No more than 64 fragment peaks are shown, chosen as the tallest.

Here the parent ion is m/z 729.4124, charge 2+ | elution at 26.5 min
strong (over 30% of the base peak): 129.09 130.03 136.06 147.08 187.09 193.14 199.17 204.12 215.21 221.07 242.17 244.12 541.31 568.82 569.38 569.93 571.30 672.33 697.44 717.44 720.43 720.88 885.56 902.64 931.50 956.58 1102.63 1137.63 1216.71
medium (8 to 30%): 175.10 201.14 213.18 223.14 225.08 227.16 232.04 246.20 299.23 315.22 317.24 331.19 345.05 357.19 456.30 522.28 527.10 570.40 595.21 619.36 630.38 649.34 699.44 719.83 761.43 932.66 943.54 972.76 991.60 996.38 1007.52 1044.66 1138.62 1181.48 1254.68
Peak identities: y1 at 147.08; y2 at 204.12; y3 at 317.24; y7 at 630.38; y8 at 761.43; y10 at 931.50; y11 at 1044.66; b3 at 315.22; b7 at 697.44; b9 at 885.56; b10 at 956.58; b12++ at 571.30; b13 at 1254.68; y1-H2O at 129.09; y3-H2O at 299.23; precursor-H2O++ at 720.43; y10 isotope at 932.66
Potential peptides:
- KGEVLGIMGANALGK (almost certain)
Modified residues: none
Molecular formula: C63H112N18O19S
Organism: Nitrosopumilus maritimus

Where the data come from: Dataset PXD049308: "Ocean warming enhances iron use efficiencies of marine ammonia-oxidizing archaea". The sample originates from Nitrosopumilus maritimus SCM1. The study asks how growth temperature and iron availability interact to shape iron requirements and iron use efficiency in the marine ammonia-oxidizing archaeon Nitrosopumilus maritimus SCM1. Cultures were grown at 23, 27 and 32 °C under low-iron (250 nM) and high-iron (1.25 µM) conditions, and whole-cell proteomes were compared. Enzyme: trypsin. Acquisition was done on Orbitrap Fusion. Fragment tolerance: 0.5 m/z.